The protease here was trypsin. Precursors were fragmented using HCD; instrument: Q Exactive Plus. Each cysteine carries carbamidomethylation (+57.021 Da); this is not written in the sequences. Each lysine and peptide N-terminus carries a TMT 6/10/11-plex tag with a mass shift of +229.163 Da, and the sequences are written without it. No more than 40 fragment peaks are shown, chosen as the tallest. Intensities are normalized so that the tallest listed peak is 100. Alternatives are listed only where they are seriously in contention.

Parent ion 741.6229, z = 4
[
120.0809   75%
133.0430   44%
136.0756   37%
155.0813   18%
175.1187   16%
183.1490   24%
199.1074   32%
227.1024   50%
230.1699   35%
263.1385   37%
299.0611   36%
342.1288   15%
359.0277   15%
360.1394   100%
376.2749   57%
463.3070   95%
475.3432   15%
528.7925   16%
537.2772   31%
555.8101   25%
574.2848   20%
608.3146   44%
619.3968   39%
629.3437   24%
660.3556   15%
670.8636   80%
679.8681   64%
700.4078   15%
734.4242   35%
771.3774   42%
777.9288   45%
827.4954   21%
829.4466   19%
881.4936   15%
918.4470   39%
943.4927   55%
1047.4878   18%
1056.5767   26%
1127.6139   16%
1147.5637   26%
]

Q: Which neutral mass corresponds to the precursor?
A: In daltons, 2962.462, from (m/z − 1.00728) × 4.

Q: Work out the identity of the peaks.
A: 175.1187 y1, 537.2772 y4, 608.3146 y5, 771.3774 y6, 918.4470 y7, 1047.4878 y8, 827.4954 b5, 555.8101 b8(2+), 629.3437 b9(2+), 679.8681 b10(2+), 777.9288 b12(2+), 670.8636 b10-H2O(2+), 120.0809 immonium F, 133.0430 immonium C(cam), 136.0756 immonium Y, 230.1699 cleaved tag

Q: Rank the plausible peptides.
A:
1) ILFSHPADFTPVCTTEFYAFQSR, probability 99%

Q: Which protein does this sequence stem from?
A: Peroxiredoxin (DQK91_00535, A0A6P1ZPG7), residues 37 to 59.